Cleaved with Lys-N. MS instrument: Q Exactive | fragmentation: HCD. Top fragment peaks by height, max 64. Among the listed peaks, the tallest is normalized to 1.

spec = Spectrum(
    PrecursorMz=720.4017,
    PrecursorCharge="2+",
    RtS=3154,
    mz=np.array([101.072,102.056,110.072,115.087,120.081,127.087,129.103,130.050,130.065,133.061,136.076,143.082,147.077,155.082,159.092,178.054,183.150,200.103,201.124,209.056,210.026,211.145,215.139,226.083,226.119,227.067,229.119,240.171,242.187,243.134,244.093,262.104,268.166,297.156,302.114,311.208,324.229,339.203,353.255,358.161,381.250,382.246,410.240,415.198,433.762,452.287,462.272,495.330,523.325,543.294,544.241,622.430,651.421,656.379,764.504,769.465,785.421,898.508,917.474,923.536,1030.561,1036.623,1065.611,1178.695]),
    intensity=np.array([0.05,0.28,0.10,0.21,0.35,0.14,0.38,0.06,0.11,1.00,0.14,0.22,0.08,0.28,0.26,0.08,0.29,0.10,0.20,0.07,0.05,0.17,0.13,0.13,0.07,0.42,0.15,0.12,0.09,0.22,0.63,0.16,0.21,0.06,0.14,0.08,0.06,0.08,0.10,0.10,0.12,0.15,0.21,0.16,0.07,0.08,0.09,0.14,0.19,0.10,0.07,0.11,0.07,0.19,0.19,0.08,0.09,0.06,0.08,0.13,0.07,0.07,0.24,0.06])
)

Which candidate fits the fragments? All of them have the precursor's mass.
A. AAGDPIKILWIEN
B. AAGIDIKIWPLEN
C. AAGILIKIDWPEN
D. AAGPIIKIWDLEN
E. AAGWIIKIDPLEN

The answer is AAGPIIKIWDLEN, option D.

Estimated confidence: 99%
Annotated peaks:
133.061: y1
262.104: y2
917.474: y7
1030.561: y8
143.082: b2
200.103: b3
297.156: b4
410.240: b5
523.325: b6
651.421: b7
764.504: b8
1065.611: b10
1178.695: b11
244.093: y2-H2O
358.161: y3-NH3
115.087: a2
382.246: a5
495.330: a6
226.119: internal AGP
268.166: internal GPI
324.229: internal PII
339.203: internal AGPI
381.250: internal GPII
415.198: internal IWD
543.294: internal KIWD
544.241: internal WDLE
102.056: Imm-E
159.092: Imm-W